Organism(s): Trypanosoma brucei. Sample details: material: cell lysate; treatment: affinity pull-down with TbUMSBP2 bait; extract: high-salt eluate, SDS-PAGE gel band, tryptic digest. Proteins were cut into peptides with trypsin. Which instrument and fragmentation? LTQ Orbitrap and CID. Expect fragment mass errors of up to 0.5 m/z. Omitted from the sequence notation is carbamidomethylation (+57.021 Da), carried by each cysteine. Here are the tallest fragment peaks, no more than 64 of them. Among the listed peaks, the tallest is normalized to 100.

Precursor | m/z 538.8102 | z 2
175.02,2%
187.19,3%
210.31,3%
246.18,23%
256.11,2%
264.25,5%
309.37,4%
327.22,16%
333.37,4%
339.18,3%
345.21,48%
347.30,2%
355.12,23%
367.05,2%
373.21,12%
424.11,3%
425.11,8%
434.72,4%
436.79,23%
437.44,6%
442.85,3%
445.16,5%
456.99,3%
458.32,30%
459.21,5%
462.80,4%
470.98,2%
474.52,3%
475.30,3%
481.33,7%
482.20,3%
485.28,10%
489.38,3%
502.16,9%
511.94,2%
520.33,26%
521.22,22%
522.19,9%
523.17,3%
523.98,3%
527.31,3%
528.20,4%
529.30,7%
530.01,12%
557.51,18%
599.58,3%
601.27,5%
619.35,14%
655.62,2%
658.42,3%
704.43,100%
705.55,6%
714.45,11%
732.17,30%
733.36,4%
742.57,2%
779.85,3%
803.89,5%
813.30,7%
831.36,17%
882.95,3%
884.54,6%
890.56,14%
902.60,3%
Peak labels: {"246.18": "y2 +AR", "345.21": "y3 +V", "458.32": "y4 +L", "557.51": "y5 +V", "704.43": "y6 +F", "890.56": "y8 +SV", "187.19": "b2 +AD", "373.21": "b4 +SV", "520.33": "b5 +F", "619.35": "b6 +V", "831.36": "b8 +LV", "902.60": "b9 +A", "327.22": "y3-H2O", "436.79": "y8-H2O^2+", "256.11": "b3-H2O", "355.12": "b4-H2O", "502.16": "b5-H2O", "601.27": "b6-H2O", "714.45": "b7-H2O", "884.54": "b9-H2O", "530.01": "p-H2O^2+", "459.21": "y4 isotope", "705.55": "y6 isotope"}
ID: ADSVFVLVAR - 99%
Mods: none
Chemical formula: C49H81N13O14
Monoisotopic mass: 1075.6026 Da
Intensity explained: 67%
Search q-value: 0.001
Neutral mass: 1075.606 Da